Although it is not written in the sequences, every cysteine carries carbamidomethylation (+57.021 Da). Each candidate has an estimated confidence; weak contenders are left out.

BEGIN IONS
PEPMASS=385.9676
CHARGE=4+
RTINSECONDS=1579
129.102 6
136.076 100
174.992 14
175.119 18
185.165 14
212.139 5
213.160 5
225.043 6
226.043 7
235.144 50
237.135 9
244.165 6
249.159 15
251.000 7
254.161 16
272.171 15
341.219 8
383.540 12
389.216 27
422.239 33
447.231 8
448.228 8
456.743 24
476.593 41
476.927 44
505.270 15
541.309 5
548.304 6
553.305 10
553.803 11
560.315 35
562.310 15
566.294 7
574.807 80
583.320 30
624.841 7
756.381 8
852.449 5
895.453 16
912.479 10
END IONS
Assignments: y1 175.12, y2 272.17, y7 912.48, y7++ 456.74, y9++ 583.32, y9+++ 389.22, y10+++ 422.24, y11+++ 476.59, y2-H2O 254.16, y4-NH3 548.30, y7-NH3 895.45, y7-NH3++ 448.23, y9-NH3++ 574.81, a2 249.16, immonium Y 136.08, y11+++ isotope 476.93
Hits:
1. IYVPRPSYHRPR [99%]
Molecular formula: C71H109N23O16
Intensity explained: 64%
Backbone bonds with an ion: 6 of 11
Stretches of unproven order: P4-R5, P6-R10

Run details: The proteins underwent trypsin digestion. Acquisition was done on Orbitrap Fusion.